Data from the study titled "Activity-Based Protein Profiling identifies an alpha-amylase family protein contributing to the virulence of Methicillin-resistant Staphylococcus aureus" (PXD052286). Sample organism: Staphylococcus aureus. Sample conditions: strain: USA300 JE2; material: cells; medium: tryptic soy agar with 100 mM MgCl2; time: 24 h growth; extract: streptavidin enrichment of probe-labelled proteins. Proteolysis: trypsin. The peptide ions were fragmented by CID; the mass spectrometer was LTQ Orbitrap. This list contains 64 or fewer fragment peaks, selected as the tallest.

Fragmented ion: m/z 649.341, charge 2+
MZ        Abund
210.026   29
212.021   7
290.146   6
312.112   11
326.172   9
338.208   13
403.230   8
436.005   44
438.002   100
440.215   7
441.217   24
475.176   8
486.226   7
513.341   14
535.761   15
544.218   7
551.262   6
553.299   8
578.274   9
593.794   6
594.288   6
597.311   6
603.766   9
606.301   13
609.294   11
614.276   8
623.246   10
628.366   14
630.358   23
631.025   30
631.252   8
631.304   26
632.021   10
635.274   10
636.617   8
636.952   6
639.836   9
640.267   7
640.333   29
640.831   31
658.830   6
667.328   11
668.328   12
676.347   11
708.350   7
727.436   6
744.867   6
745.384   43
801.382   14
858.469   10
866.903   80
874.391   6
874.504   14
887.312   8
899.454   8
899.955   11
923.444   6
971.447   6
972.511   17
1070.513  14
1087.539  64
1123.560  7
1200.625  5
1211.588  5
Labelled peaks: y2 +DR = 290.146 | y3 +L = 403.230 | y5 +NL = 630.358 | y6 +D = 745.384 | y7 +L = 858.469 | y8 +N = 972.511 | y9 +D = 1087.539 | y10 +I = 1200.625 | b3 +PID = 326.172 | b4 +N = 440.215 | b5 +L = 553.299 | b6 +D = 668.328 | b10 = 1123.560 | y9-NH3 = 1070.513 | y9-NH3++ = 535.761 | p-H2O++ = 640.333 | p-NH3++ = 640.831
Top hit: PIDNLDNLLDR (prob. 99%)
Monoisotopic mass: 1296.6674 Da | Share of listed intensity explained: 31% | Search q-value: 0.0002